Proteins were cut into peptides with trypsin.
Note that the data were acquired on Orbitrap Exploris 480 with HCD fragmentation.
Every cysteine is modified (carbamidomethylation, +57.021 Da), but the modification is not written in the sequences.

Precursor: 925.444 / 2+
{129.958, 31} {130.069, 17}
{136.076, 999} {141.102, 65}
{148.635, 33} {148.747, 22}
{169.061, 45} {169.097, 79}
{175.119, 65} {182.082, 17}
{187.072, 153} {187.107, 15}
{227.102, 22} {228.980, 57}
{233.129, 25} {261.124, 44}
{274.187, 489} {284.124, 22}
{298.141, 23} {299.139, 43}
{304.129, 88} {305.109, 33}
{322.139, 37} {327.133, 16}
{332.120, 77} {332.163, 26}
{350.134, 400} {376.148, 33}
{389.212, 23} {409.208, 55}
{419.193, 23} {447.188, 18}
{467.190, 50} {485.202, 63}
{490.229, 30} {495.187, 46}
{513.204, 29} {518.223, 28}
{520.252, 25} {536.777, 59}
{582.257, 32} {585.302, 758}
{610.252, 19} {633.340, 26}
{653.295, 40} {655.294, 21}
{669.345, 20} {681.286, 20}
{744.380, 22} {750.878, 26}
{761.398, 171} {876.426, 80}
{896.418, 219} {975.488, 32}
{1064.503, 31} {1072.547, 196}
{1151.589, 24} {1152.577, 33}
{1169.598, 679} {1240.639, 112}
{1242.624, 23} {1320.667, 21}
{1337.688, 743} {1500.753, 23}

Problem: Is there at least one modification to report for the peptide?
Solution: No reportable modification.

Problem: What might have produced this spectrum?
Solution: EGYYPAPPVDQLMDVR, 99%

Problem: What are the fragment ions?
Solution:
- 175.119: y1
- 274.187: y2
- 389.212: y3
- 520.252: y4
- 633.340: y5
- 761.398: y6
- 876.426: y7
- 975.488: y8
- 1072.547: y9
- 536.777: y9^2
- 1169.598: y10
- 585.302: y10^2
- 1240.639: y11
- 1337.688: y12
- 669.345: y12^2
- 1500.753: y13
- 750.878: y13^2
- 187.072: b2
- 350.134: b3
- 610.252: b5
- 681.286: b6
- 1151.589: y10-H2O
- 1152.577: y10-NH3
- 1320.667: y12-NH3
- 169.061: b2-H2O
- 332.120: b3-H2O
- 495.187: b4-H2O
- 322.139: a3
- 582.257: a5
- 653.295: a6
- 141.102: internal PA-CO
- 169.097: internal PA
- 233.129: internal YP-CO
- 261.124: internal YP
- 299.139: internal YY-CO
- 327.133: internal YY
- 332.163: internal YPA
- 409.208: internal PPVD
- 136.076: imm. Y